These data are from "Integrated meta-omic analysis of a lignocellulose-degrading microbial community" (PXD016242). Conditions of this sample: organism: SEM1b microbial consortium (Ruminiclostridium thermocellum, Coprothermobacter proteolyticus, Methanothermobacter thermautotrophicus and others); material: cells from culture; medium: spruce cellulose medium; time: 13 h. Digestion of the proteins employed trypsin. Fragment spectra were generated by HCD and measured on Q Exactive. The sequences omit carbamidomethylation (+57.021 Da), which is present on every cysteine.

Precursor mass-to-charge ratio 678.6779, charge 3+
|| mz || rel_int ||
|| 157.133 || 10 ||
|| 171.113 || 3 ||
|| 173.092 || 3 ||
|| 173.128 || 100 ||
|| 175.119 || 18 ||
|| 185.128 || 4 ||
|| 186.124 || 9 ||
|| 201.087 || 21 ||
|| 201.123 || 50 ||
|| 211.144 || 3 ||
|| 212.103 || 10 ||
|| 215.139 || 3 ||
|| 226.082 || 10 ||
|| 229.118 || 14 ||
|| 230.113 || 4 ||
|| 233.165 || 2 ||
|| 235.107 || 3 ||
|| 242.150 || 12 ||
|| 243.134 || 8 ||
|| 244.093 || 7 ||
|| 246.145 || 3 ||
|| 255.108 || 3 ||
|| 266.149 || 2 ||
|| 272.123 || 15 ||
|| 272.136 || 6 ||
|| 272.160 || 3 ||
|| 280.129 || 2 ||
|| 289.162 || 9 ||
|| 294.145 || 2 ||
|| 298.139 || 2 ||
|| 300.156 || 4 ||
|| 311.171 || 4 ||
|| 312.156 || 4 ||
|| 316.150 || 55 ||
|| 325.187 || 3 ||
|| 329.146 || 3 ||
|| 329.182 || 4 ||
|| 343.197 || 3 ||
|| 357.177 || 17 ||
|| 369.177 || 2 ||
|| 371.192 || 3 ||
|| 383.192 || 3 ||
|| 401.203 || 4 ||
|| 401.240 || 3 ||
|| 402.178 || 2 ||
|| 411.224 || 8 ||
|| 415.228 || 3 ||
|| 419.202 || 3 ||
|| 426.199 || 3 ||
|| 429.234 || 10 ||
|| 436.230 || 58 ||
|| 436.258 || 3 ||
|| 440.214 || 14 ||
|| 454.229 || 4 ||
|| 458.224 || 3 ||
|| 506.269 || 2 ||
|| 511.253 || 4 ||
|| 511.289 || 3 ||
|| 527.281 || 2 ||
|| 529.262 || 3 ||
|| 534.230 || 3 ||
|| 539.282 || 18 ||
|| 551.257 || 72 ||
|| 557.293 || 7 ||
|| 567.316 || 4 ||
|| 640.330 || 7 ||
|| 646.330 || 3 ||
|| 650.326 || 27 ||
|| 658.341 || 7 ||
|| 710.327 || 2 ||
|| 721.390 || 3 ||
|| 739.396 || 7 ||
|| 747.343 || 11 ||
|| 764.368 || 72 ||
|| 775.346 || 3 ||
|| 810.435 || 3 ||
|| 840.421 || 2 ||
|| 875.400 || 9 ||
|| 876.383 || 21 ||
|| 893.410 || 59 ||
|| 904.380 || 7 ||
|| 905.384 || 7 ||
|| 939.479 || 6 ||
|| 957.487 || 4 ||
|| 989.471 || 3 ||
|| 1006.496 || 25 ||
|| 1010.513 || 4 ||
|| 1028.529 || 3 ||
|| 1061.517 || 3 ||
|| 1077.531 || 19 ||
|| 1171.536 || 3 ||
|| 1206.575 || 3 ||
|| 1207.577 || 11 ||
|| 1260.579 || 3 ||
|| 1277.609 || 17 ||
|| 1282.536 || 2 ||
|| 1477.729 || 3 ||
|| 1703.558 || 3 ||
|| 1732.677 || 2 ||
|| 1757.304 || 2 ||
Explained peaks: {"175.12": "y_1 +R", "289.16": "y_2 +N", "436.23": "y_3 +F", "551.26": "y_4 +D", "650.33": "y_5 +V", "764.37": "y_6 +N", "893.41": "y_7 +E", "1006.50": "y_8 +L", "1077.53": "y_9 +A", "1206.58": "y_10 +E", "1277.61": "y_11 +A", "1477.73": "y_13 +TV", "201.12": "b_2 +SI", "316.15": "b_3 +D", "429.23": "b_4 +L", "557.29": "b_5 +Q", "658.34": "b_6 +T", "957.49": "b_9 +VAE", "1028.53": "b_10 +A", "272.14": "y_2-17", "419.20": "y_3-17", "534.23": "y_4-17", "747.34": "y_6-17", "875.40": "y_7-18", "876.38": "y_7-17", "989.47": "y_8-17", "1260.58": "y_11-17", "298.14": "b_3-18", "411.22": "b_4-18", "539.28": "b_5-18", "640.33": "b_6-18", "739.40": "b_7-18", "810.44": "b_8-18", "939.48": "b_9-18", "1010.51": "b_10-18", "173.13": "a_2", "401.24": "a_4", "157.13": "internal AL-28", "171.11": "internal VA", "173.09": "internal AE-28", "185.13": "internal AL", "201.09": "internal AE", "212.10": "internal QT-18", "215.14": "internal LE-28", "226.08": "internal EN-18", "229.12": "internal ID", "230.11": "internal QT", "242.15": "internal LQ", "243.13": "internal LE", "244.09": "internal EN", "272.12": "internal AEA", "272.16": "internal TVA", "300.16": "internal VAE", "311.17": "internal QTV-18", "325.19": "internal LQT-18", "329.15": "internal NVD", "329.18": "internal QTV", "343.20": "internal LQT", "357.18": "internal DLQ", "371.19": "internal VAEA", "401.20": "internal TVAE", "458.22": "internal DLQT"}
Likeliest peptide: SIDLQTVAEALENVDFNR
How sure: 0.99
Modifications: none | Mass error: +2.6 ppm | Share of listed intensity explained: 87% | Protein: TATA-box-binding protein (tbp, O27664) | Protein positions: 20-37 | Species: Methanothermobacter thermautotrophicus | Precursor neutral mass: 2033.012 Da | Residues whose order the peaks leave open: S1-I2